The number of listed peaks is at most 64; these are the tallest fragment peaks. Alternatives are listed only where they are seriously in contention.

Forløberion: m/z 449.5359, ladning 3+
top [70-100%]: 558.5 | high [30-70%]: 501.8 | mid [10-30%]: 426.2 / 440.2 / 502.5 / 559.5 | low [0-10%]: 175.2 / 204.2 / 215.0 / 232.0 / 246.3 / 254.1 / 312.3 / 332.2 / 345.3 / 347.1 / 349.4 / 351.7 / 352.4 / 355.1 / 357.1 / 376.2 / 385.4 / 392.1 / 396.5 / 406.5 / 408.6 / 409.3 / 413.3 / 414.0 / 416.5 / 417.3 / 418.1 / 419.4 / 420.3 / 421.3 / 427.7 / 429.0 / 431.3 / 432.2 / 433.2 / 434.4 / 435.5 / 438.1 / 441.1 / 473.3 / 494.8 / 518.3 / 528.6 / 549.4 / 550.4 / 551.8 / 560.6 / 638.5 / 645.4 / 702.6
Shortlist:
1. AC(+57.02)IGKDC(+71.04)SEHR (90%)
PTMs: carbamidomethylation on C2 and propionamide on C7; Elemental formula: C52H87N19O19S2; Calculated mass: 1345.5867 Da; Mass error: -0.6 ppm; Cleavages seen: 7 of 10; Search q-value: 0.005; Source protein: Probable helicase senataxin (Setx, A2AKX3); Protein positions: 1027-1037; Species: Mus musculus; Measured neutral mass: 1345.586 Da; Residues whose order the peaks leave open: G4-K5, C7-E9
Matched peaks: y1 175.2, b2 232.0, y2 312.3, y5 2+ 351.7, y6 2+ 409.3, y10 3+ 426.2, y8 2+ 501.8, y9 2+ 558.5, y10 2+ 638.5, b6 645.4

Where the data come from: The biological material was derived from Mus musculus. FLAG immunopurification from whole cell extracts, SDS-PAGE with silver staining, shotgun LC-MS/MS on an LTQ Orbitrap. Experimental condition: strain: Neuro2A; material: cells; extract: FLAG immunoprecipitate. Protease for the digest: trypsin. Instrument: LTQ Orbitrap. Fragment tolerance: 0.5 m/z.